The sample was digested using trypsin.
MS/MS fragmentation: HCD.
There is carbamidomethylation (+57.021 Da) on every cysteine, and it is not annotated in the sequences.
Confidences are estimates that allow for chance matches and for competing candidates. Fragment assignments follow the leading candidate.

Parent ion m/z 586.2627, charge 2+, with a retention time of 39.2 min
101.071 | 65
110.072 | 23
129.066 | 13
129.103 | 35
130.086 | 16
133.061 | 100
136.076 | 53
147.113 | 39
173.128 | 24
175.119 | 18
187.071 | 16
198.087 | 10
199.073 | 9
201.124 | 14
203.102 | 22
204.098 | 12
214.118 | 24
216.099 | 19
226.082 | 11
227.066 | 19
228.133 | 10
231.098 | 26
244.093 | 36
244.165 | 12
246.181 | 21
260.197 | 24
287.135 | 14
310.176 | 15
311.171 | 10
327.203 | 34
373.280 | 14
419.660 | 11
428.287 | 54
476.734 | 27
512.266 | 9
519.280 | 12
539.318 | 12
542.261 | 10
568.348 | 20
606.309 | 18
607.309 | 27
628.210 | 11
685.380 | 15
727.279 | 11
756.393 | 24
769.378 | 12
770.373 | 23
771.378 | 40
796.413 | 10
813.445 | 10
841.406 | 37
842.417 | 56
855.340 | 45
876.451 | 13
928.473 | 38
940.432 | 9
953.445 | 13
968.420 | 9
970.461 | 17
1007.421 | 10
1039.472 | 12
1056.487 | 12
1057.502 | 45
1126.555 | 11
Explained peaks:
* 101.07 = imm. Q
* 110.07 = imm. H
* 133.06 = y1
* 187.07 = y2-NH3
* 198.09 = b2-H2O
* 199.07 = b2-NH3
* 204.10 = y2
* 216.10 = b2
* 419.66 = b7-NH3++
* 628.21 = b5
* 727.28 = b6
* 841.41 = y7
* 855.34 = b7
* 940.43 = a8
* 968.42 = b8
* 1039.47 = b9
Suggested sequence: NTDHCVQLAN (0.99)
PTMs: only the fixed ones | Molecular formula: C46H74N16O18S | Precursor mass error: +1.8 ppm | Explained intensity: 28% | Bonds covered: 7 of 9 | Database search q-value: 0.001 | Specificity: one end was not made by the enzyme | Stretches of unproven order: N1-T2, H4-C5